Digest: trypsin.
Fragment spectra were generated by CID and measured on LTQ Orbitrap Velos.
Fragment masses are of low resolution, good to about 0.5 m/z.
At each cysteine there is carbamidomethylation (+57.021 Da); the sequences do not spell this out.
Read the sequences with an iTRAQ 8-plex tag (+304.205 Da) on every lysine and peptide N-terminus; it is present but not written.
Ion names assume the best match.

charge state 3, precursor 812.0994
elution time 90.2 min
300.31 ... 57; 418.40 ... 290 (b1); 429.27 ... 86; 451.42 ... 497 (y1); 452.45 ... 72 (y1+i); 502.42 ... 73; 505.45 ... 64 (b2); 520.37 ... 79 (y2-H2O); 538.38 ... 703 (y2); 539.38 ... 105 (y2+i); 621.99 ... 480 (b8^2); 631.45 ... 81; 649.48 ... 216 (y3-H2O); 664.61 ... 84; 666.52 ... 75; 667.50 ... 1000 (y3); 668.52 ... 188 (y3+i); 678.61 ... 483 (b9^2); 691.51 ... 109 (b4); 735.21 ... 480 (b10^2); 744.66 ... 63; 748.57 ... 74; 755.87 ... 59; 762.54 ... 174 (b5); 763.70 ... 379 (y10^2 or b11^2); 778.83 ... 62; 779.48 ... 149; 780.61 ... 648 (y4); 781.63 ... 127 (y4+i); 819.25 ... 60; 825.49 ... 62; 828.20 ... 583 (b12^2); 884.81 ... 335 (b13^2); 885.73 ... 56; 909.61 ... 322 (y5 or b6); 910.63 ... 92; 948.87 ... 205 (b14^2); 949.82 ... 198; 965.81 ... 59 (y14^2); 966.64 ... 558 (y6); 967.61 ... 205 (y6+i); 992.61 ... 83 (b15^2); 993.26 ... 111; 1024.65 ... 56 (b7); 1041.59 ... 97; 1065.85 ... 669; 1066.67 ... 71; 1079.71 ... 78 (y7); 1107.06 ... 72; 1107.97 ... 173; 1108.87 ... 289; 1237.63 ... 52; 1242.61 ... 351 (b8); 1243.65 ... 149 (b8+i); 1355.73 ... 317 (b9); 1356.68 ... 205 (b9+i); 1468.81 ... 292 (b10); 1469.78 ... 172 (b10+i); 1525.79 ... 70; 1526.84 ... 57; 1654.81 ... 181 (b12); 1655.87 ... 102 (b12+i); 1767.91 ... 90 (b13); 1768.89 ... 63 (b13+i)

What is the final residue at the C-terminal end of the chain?
Lysine, written K.

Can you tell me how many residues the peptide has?
It has 16 residues.

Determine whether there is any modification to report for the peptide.
Yes - dioxidation on W8.

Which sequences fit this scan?
LSGEAFDW[+31.9898]LLGEIESK, probability 85%

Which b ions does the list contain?
b1, b2, b4, b5, b7, b8, b9, b10, b12, b13, b14 and b15.

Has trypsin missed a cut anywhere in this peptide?
It has none.